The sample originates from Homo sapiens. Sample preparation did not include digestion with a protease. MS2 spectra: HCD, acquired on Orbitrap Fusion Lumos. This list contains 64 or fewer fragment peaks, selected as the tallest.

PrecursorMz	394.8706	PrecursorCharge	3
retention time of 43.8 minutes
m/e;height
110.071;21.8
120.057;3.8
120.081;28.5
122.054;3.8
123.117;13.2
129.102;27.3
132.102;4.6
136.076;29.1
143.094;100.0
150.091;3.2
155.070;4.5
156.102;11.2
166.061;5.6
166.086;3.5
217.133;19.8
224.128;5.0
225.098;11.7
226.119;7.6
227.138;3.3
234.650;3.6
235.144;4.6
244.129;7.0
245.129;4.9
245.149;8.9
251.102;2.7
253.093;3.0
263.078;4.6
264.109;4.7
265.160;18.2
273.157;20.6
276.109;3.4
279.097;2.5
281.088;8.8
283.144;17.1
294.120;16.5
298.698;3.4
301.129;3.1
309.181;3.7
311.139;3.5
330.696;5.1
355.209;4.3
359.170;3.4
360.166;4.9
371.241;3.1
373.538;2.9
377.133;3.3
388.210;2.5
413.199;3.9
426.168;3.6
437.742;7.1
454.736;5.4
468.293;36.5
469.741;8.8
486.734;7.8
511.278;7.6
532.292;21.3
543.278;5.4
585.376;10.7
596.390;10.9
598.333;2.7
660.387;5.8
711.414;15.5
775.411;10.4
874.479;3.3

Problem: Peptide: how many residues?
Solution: It contains 9 residues.

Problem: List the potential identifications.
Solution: PFYDKPM(+15.99)RI (99%)

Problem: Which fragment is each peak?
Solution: [(120.081, "Imm-F"), (132.102, "y1"), (136.076, "Imm-Y"), (217.133, "a2"), (245.129, "b2"), (298.698, "y5-CH4SO 2+"), (330.696, "y5 2+"), (371.241, "y3-CH4SO"), (373.538, "precursor-CH4SO 3+"), (388.210, "y6 2+"), (426.168, "int(FYD)"), (437.742, "y7-CH4SO 2+"), (468.293, "y4-CH4SO"), (469.741, "y7 2+"), (511.278, "y8-CH4SO 2+"), (532.292, "y4"), (543.278, "y8 2+"), (596.390, "y5-CH4SO"), (660.387, "y5"), (711.414, "y6-CH4SO"), (775.411, "y6"), (874.479, "y7-CH4SO")]

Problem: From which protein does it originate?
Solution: U1 small nuclear ribonucleoprotein A (SNRPA, P09012), residues 76 to 84.

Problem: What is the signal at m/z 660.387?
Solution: The annotation at m/z 660.387 is y5, which stands for the last 5 residues (KPMRI), charge 1+.

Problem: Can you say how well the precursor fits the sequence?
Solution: The computed m/z is 394.8707; the error is therefore -0.3 ppm.

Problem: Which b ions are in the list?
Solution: b2.